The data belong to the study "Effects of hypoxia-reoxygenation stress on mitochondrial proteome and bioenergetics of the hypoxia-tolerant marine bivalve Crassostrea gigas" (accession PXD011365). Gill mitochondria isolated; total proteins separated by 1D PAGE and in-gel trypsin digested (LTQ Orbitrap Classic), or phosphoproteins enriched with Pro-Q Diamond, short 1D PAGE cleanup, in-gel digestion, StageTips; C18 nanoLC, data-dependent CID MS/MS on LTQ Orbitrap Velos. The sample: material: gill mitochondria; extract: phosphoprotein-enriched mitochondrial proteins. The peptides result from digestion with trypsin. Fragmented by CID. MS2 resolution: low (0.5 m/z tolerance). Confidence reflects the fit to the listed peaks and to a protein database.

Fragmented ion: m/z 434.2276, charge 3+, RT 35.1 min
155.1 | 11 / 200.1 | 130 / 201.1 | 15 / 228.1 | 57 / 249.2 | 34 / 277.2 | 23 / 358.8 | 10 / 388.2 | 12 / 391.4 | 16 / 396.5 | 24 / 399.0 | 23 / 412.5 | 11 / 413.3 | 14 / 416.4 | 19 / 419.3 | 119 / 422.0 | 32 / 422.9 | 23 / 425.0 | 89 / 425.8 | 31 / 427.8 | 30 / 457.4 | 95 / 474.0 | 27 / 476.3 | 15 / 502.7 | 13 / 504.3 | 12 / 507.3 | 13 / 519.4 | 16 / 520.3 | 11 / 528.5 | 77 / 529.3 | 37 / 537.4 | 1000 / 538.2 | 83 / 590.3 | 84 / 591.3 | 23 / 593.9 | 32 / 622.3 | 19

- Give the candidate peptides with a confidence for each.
  NLYNNEHVAVK
Confidence in the match: highly likely, 95%

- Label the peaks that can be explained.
  a2 = 200.1 | y5^2+ = 277.2 | y10^3+ = 396.5 | y7^2+ = 399.0 | y9^2+ = 537.4 | y10^2+ = 593.9